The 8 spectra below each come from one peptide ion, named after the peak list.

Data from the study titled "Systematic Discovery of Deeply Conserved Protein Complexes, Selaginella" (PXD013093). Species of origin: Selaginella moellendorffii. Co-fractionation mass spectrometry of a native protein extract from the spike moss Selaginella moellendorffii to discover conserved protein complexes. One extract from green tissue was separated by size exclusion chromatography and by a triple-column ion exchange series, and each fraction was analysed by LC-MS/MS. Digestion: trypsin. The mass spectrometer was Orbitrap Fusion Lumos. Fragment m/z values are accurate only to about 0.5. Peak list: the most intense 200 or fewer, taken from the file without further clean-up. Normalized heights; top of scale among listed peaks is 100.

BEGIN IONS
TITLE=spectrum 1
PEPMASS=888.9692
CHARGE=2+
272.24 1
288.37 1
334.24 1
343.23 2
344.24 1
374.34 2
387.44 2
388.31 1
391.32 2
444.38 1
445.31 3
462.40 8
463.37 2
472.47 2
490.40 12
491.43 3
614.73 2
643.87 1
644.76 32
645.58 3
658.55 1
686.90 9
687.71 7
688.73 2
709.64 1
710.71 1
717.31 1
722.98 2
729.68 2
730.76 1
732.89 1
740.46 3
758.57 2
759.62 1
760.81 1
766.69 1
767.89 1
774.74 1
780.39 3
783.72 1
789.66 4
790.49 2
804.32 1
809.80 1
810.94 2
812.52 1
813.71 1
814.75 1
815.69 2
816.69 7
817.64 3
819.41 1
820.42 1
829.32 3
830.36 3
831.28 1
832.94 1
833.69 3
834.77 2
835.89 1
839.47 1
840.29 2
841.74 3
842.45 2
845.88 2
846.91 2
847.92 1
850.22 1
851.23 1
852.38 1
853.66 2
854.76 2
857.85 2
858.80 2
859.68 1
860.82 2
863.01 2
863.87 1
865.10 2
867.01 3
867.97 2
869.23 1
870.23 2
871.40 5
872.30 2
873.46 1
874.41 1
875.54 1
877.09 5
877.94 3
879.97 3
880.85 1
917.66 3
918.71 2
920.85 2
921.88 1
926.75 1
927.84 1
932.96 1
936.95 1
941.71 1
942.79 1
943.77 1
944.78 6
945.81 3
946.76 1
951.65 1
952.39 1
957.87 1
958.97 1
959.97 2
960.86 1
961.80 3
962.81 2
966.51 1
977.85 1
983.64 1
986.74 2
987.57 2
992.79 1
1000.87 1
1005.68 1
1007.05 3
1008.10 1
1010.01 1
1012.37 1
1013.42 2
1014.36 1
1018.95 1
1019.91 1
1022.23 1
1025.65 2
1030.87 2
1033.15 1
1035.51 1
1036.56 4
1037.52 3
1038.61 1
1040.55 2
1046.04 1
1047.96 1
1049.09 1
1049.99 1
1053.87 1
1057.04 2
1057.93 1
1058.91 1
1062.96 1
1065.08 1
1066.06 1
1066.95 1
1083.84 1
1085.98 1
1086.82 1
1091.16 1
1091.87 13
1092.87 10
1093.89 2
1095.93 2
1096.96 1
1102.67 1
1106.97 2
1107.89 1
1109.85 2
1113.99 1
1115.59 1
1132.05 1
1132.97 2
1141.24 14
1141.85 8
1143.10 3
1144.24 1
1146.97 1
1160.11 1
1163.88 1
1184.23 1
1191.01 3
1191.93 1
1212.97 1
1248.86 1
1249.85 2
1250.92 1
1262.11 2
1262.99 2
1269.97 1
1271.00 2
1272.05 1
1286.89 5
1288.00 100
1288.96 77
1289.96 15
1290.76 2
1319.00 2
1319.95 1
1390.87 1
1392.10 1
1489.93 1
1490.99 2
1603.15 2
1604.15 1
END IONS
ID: AFDGVPVFQSDNLVLR [99%]
Explained peaks:
mz,ion
729.68,y6
816.69,y7
1091.87,y9
1191.01,y10
1288.00,y11
644.76,y11^2
780.39,y14^2
853.66,y15^2
490.40,b5
833.69,b8
961.80,b9
472.47,b5-H2O
462.40,a5
491.43,b5 isotope
730.76,y6 isotope
817.64,y7 isotope
962.81,b9 isotope
1092.87,y9 isotope
1191.93,y10 isotope
1288.96,y11 isotope

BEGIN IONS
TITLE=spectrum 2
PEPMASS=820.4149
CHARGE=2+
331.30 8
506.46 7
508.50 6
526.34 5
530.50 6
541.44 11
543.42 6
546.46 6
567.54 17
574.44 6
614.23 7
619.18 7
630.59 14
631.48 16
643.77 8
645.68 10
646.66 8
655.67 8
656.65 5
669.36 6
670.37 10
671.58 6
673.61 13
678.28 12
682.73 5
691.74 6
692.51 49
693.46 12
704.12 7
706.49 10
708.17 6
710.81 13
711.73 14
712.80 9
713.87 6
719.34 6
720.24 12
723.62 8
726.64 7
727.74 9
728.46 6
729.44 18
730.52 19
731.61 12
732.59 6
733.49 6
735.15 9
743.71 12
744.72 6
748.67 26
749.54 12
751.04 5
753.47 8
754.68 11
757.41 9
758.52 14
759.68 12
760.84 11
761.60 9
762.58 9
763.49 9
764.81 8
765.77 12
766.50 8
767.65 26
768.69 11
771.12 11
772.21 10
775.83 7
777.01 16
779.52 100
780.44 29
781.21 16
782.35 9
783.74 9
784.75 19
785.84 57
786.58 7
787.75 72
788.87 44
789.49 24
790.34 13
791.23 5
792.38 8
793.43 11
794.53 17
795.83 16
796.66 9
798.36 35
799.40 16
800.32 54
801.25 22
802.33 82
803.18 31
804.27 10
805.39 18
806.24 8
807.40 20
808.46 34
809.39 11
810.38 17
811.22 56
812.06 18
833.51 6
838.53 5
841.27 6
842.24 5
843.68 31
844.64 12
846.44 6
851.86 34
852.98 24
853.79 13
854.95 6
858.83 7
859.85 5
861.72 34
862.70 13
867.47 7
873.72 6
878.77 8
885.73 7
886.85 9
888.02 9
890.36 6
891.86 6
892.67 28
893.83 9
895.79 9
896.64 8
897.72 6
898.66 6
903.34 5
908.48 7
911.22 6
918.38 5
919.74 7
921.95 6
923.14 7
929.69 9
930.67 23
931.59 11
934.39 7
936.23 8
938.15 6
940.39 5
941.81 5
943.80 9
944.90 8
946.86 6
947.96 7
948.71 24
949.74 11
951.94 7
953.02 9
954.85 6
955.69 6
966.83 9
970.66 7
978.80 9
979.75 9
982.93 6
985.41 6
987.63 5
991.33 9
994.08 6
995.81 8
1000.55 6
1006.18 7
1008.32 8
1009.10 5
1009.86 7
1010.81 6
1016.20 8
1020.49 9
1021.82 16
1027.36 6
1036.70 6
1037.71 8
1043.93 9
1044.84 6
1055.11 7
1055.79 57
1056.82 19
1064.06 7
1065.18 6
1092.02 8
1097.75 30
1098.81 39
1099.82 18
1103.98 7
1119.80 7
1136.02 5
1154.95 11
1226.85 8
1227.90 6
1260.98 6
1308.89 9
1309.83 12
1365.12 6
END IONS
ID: AIEATVYLSPETM(+15.99)AK [90%]
Explained peaks:
mz,ion
692.51,y6
779.52,y7
892.67,y8
1055.79,y9
748.67,b7
861.72,b8
948.71,b9
762.58,y7-NH3
1037.71,y9-H2O
1308.89,y12-H2O
1309.83,y12-NH3
567.54,b6-H2O
843.68,b8-H2O
930.67,b9-H2O
811.22,p-H2O^2
693.46,y6 isotope
749.54,b7 isotope
780.44,y7 isotope
844.64,b8-H2O isotope
862.70,b8 isotope
893.83,y8 isotope
931.59,b9-H2O isotope
949.74,b9 isotope
1056.82,y9 isotope

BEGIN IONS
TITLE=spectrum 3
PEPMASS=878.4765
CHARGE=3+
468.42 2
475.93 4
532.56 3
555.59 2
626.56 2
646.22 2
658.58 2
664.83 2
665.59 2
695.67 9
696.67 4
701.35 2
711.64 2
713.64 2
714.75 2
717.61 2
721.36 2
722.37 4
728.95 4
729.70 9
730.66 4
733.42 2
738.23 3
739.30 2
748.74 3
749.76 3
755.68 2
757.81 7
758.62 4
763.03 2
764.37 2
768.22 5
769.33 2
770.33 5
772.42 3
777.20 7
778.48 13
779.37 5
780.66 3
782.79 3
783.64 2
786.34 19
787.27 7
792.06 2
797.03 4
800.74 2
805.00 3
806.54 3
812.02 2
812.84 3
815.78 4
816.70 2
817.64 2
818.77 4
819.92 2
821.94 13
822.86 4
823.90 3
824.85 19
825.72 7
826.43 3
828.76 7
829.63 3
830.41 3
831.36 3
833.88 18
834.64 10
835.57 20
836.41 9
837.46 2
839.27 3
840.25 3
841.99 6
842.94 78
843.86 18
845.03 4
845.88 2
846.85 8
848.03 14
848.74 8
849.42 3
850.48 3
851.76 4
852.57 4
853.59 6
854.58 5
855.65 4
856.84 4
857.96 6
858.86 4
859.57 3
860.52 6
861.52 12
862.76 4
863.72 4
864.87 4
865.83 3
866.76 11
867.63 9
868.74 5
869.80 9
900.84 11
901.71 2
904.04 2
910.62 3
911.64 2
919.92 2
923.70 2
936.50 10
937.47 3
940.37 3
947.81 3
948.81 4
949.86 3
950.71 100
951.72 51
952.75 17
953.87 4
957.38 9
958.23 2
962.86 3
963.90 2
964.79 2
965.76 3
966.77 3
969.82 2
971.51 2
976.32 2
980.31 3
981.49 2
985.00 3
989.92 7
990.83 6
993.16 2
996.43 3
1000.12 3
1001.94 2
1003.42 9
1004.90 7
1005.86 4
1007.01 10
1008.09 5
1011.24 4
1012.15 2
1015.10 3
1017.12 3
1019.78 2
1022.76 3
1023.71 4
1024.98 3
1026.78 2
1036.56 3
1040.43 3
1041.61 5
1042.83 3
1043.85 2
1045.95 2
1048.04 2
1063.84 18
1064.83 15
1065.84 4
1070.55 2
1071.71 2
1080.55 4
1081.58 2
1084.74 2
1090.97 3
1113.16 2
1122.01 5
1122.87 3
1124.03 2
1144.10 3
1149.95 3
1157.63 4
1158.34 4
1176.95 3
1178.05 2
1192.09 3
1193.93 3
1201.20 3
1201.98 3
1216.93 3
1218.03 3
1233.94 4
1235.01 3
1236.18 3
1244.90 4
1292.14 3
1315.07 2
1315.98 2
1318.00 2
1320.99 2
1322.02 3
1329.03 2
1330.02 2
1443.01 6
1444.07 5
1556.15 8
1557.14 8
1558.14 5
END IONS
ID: KPGSIINISSTASSGGLLPGGIAYASSK [90%]
Explained peaks:
mz,ion
950.71,y10
729.70,b16^2
786.34,b17^2
842.94,b18^2
778.48,y8-H2O
835.57,y9-H2O
833.88,b18-H2O^2 or b18-NH3^2
836.41,y9-H2O isotope
951.72,y10 isotope

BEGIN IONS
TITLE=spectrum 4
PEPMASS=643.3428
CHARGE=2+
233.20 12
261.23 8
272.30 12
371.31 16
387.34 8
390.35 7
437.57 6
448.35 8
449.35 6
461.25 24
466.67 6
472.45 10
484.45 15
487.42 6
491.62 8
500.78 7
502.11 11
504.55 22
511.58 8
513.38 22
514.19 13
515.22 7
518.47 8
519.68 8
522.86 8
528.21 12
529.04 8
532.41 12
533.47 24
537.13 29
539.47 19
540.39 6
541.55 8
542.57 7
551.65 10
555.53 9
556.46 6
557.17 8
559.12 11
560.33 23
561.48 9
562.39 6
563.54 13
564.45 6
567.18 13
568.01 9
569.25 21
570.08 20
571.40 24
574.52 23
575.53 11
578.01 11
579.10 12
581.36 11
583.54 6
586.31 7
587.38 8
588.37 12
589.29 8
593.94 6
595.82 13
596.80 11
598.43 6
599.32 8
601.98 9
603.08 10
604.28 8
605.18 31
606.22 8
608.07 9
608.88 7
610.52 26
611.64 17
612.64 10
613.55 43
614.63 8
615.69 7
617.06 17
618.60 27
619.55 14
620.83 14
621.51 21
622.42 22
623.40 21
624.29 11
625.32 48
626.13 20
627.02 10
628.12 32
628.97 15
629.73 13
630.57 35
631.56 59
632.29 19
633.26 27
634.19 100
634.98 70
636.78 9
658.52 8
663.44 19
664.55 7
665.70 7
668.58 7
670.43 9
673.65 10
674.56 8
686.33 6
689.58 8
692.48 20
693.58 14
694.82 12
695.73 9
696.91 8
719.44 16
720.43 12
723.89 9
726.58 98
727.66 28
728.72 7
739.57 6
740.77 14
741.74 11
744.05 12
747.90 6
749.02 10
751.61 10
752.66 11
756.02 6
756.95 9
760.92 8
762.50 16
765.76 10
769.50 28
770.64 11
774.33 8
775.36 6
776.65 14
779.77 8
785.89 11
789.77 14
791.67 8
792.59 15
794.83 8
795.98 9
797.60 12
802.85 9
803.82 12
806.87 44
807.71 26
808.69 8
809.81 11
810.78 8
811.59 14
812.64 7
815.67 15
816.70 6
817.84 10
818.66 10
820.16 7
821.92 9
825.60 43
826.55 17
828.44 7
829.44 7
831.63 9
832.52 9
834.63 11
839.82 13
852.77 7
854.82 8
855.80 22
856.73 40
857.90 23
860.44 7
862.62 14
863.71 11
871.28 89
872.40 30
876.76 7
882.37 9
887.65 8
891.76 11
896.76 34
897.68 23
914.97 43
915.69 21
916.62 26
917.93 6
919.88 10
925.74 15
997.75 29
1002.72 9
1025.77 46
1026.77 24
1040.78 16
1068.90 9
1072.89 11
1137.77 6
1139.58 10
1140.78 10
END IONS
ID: FLEAVIEEHAK [99%]
Explained peaks:
mz,ion
484.45,y4
613.55,y5
726.58,y6
825.60,y7
896.76,y8
1025.77,y9
390.35,b3
673.65,b6
634.19,p-H2O^2
614.63,y5 isotope
727.66,y6 isotope
826.55,y7 isotope
897.68,y8 isotope
1026.77,y9 isotope

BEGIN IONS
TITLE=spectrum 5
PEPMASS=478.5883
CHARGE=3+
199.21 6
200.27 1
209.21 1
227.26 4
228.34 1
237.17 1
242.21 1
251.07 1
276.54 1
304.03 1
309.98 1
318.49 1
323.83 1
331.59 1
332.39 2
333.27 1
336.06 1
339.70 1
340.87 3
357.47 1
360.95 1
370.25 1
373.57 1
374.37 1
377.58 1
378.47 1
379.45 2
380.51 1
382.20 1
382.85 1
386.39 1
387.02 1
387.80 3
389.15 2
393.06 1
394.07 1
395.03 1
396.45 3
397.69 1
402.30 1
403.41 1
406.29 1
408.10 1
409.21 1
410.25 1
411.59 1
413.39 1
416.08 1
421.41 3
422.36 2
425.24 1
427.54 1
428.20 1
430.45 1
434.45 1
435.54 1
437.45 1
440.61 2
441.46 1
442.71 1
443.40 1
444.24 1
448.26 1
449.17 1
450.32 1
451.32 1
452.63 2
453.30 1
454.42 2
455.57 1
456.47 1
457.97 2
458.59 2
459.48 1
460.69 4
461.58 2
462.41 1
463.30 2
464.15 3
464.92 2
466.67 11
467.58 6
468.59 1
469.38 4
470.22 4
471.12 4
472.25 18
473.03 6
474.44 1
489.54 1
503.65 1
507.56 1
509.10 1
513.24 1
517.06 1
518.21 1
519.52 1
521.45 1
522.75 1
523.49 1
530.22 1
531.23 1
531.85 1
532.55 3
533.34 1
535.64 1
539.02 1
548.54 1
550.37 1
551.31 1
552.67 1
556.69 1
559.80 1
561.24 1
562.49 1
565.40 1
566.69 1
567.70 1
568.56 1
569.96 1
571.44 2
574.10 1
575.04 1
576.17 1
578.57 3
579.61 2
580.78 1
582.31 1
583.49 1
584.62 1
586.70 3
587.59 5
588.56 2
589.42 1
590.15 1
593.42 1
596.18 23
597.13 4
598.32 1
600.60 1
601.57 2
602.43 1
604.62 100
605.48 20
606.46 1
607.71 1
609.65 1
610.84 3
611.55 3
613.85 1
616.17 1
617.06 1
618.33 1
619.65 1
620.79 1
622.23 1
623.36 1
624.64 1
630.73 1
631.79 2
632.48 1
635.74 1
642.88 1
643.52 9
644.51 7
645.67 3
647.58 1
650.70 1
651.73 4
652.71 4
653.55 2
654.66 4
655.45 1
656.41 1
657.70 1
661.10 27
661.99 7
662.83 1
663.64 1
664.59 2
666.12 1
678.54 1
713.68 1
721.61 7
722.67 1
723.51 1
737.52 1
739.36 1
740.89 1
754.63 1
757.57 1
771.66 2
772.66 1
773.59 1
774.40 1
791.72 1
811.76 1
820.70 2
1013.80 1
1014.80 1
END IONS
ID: IIGHNQQGDNPIK [99%]
Explained peaks:
mz,ion
643.52,y6
771.66,y7
604.62,y11^2
661.10,y12^2
227.26,b2
421.41,b4
332.39,b6^2
396.45,b7^2
596.18,y11-NH3^2
772.66,y7 isotope

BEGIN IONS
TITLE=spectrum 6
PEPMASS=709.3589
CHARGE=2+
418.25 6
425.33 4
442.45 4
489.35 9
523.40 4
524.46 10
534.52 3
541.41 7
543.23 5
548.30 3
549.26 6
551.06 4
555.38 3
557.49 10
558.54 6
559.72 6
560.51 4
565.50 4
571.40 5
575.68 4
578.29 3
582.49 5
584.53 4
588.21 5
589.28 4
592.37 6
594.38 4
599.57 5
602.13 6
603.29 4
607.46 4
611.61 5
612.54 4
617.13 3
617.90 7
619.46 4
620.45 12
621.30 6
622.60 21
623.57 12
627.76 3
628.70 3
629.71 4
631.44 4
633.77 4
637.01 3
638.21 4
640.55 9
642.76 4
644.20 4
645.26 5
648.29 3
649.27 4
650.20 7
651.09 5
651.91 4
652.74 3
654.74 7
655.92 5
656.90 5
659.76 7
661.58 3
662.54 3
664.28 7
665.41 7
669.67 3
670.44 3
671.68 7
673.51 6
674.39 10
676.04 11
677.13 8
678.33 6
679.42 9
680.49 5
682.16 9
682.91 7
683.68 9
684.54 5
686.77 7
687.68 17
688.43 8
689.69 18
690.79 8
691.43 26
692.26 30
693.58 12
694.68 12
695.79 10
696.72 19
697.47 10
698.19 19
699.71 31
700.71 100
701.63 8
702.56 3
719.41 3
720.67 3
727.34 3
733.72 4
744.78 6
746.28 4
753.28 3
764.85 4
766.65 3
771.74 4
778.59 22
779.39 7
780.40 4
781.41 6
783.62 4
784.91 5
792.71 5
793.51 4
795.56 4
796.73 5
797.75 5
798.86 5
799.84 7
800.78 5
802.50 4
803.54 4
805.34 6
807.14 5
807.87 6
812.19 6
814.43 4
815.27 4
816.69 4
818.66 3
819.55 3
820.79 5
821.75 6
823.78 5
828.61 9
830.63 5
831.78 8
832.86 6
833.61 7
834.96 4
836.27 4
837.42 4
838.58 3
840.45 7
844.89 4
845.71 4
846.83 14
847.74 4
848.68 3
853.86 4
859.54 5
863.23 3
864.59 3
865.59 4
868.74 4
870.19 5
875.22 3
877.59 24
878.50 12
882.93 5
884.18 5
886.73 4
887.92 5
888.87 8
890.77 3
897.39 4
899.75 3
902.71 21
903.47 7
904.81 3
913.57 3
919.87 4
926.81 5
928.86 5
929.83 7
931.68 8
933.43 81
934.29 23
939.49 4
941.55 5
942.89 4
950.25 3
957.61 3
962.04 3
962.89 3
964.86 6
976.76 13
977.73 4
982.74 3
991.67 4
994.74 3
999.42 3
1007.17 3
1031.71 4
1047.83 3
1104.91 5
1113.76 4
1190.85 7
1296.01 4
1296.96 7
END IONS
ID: QVDVVVSAMAENR [99%]
Explained peaks:
mz,ion
489.35,y4
620.45,y5
691.43,y6
778.59,y7
877.59,y8
976.76,y9
442.45,b4
541.41,b5
640.55,b6
425.33,b4-NH3
523.40,b5-H2O
524.46,b5-NH3
700.71,p-H2O^2
621.30,y5 isotope
779.39,y7 isotope
878.50,y8 isotope
977.73,y9 isotope

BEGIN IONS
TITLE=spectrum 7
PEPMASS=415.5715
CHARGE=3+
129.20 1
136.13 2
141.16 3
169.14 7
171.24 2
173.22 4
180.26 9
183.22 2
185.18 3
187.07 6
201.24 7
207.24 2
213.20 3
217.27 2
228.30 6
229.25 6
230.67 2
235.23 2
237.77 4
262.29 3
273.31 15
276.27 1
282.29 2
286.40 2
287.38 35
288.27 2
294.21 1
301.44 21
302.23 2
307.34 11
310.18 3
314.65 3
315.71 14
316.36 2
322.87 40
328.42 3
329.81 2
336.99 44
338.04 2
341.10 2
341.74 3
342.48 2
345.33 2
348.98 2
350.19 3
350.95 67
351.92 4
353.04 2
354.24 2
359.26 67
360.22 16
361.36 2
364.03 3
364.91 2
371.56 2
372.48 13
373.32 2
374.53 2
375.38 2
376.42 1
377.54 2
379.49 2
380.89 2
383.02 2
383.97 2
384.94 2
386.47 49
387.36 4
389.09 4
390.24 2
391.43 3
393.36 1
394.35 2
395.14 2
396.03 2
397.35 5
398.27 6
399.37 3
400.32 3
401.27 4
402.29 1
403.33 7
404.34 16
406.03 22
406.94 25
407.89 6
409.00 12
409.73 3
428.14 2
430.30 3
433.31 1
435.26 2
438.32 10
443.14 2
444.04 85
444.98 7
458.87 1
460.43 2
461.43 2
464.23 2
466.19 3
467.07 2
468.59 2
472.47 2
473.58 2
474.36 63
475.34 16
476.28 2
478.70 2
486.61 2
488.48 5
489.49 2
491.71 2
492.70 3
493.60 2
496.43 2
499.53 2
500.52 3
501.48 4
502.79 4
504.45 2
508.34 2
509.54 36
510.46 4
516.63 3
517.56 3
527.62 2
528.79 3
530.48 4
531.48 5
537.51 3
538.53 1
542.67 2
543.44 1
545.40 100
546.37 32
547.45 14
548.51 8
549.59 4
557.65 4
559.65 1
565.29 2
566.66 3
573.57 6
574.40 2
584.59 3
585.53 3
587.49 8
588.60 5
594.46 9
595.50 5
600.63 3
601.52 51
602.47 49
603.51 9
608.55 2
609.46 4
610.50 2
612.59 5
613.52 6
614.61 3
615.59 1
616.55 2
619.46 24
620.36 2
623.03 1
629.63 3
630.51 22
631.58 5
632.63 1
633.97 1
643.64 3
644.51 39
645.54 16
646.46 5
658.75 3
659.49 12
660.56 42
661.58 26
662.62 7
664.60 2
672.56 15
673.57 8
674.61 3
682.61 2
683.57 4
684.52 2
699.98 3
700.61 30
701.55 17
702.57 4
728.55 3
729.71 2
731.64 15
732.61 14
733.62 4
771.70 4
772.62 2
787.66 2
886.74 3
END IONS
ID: VKYPIVADPSR [99%]
Explained peaks:
mz,ion
262.29,y2
359.26,y3
180.26,y3^2
474.36,y4
545.40,y5
273.31,y5^2
644.51,y6
322.87,y6^2
509.54,y9^2
228.30,b2
391.43,b3
488.48,b4
601.52,b5
301.44,b5^2
700.61,b6
350.95,b6^2
386.47,b7^2
444.04,b8^2
360.22,y3 isotope
475.34,y4 isotope
489.49,b4 isotope
546.37,y5 isotope
645.54,y6 isotope
701.55,b6 isotope

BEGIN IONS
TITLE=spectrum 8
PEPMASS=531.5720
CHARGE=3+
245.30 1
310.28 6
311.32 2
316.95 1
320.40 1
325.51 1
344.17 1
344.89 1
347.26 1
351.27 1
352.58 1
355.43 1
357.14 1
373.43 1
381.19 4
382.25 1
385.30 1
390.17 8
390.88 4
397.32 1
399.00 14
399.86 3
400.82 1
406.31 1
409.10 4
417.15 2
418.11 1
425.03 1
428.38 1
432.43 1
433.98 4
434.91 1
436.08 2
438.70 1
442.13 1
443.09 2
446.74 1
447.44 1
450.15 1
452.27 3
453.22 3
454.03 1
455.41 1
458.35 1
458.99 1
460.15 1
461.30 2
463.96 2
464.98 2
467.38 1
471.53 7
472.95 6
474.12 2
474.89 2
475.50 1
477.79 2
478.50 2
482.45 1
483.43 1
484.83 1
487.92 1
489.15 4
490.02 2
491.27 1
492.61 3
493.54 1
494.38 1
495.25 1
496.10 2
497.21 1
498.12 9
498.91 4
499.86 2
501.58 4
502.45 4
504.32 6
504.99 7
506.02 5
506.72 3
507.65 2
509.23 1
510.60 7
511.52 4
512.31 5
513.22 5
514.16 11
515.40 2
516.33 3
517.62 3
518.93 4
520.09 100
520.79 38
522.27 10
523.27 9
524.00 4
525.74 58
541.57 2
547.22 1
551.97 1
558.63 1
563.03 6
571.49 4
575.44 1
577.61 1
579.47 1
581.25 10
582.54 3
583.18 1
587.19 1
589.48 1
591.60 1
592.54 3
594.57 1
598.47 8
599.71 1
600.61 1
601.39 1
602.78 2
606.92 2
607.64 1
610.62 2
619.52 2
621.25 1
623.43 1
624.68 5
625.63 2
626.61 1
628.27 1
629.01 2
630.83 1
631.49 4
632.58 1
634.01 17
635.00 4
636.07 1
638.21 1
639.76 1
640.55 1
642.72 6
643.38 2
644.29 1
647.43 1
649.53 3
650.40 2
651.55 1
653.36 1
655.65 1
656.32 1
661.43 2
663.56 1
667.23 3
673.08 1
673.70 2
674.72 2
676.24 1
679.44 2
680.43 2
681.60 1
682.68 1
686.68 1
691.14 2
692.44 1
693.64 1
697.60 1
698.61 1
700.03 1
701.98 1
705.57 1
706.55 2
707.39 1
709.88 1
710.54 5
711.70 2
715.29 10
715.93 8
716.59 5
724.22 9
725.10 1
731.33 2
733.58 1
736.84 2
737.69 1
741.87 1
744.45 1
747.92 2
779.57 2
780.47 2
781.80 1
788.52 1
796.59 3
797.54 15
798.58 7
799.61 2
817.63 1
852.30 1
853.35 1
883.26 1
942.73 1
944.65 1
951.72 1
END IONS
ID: RYTGNGM(+15.99)SEEAAYK [99%]
Explained peaks:
mz,ion
310.28,y2
381.19,y3
452.27,y4
581.25,y5
797.54,y7
399.00,b7^2
724.22,b13^2
498.12,b9-H2O^2 or b9-NH3^2
715.29,b13-H2O^2 or b13-NH3^2
525.74,p-H2O^3
382.25,y3 isotope
798.58,y7 isotope